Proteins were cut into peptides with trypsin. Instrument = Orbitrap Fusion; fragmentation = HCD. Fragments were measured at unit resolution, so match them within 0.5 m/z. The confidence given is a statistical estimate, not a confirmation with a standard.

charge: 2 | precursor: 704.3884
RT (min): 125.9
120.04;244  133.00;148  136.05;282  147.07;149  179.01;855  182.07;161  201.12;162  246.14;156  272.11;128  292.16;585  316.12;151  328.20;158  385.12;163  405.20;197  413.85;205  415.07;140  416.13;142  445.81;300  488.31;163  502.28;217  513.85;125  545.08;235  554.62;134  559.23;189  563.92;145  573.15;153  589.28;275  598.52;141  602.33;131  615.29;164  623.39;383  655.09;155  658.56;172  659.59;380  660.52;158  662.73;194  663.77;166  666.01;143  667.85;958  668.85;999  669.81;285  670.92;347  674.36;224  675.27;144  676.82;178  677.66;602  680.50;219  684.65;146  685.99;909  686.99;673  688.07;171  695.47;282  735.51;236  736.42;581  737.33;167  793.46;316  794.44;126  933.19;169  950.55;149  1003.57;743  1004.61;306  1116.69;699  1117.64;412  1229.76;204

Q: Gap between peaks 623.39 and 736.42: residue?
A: The distance between the peaks is 113.03, which fits the residue mass of leucine or isoleucine (L/I), 113.08.

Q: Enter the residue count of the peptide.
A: Length: 13 residues.

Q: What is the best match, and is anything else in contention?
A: DIHSGLIGPLLIC[Carbamidomethyl] 99%

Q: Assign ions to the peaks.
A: 179.01 is y1; 292.16 is y2; 405.20 is y3; 615.29 is y5; 623.39 is b6; 736.42 is b7; 793.46 is b8; 445.81 is b9(2+); 1003.57 is b10; 502.28 is b10(2+); 1116.69 is b11; 1229.76 is b12; 201.12 is a2; 695.47 is p-18(2+); 737.33 is b7 iso1; 794.44 is b8 iso1; 1004.61 is b10 iso1; 1117.64 is b11 iso1